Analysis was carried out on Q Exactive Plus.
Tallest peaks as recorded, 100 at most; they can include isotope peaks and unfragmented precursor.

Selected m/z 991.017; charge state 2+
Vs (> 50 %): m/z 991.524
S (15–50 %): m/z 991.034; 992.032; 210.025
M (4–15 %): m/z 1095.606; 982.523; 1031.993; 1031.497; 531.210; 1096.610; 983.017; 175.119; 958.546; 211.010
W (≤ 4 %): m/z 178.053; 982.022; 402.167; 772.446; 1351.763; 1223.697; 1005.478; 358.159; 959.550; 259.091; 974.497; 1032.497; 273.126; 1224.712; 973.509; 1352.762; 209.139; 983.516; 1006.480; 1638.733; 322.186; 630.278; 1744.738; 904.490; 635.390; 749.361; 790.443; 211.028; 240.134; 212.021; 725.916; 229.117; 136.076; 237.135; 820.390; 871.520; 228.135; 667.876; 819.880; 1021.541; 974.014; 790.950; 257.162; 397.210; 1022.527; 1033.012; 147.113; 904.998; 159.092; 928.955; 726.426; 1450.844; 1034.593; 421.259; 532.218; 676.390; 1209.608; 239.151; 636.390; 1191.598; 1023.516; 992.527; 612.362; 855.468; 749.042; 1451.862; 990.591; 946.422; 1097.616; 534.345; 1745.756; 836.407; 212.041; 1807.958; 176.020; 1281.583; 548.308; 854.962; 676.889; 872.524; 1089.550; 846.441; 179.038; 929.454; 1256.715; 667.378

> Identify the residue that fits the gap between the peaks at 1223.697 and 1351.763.
Difference 128.066, in line with glutamine (Q) (residue mass 128.059).

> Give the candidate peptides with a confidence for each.
[Acetyl]-MVEEVQKHSVHTLVFR
Estimated confidence: almost certain
Competing matches: none

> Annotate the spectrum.
- 175.119: y1+
- 322.186: y2+
- 421.259: y3+
- 534.345: y4+
- 635.390: y5+
- 772.446: y6+
- 871.520: y7+
- 958.546: y8+
- 1095.606: y9+
- 548.308: y9++
- 1223.697: y10+
- 612.362: y10++
- 1351.763: y11+
- 676.390: y11++
- 1450.844: y12+
- 725.916: y12++
- 790.443: y13++
- 854.962: y14++
- 1807.958: y15+
- 904.490: y15++
- 273.126: b2+
- 402.167: b3+
- 531.210: b4+
- 630.278: b5+
- 1023.516: b8+
- 1209.608: b10+
- 667.378: y11-H2O++
- 667.876: y11-NH3++
- 846.441: y14-NH3++
- 1005.478: b8-H2O+
- 1191.598: b10-H2O+
- 982.022: prec-H2O++
- 982.523: prec-NH3++
- 991.034: prec++
- 209.139: VH-CO internal
- 228.135: VQ internal
- 229.117: VE internal
- 237.135: VH internal
- 257.162: QK internal
- 259.091: EE internal
- 358.159: VEE internal
- 532.218: b4+ isotope
- 636.390: y5+ isotope
- 676.889: y11++ isotope
- 726.426: y12++ isotope
- 790.950: y13++ isotope
- 855.468: y14++ isotope
- 872.524: y7+ isotope
- 904.998: y15++ isotope
- 959.550: y8+ isotope
- 983.017: prec-NH3++ isotope
- 983.516: prec-NH3++ 2nd isotope
- 991.524: prec++ isotope
- 992.032: prec++ 2nd isotope
- 992.527: prec++ 3rd isotope
- 1006.480: b8-H2O+ isotope
- 1096.610: y9+ isotope
- 1097.616: y9+ 2nd isotope
- 1224.712: y10+ isotope
- 1352.762: y11+ isotope
- 1451.862: y12+ isotope

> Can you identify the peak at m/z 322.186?
The peak at m/z 322.186 is the ion y2+, which here means the last 2 residues (FR), charge 1+.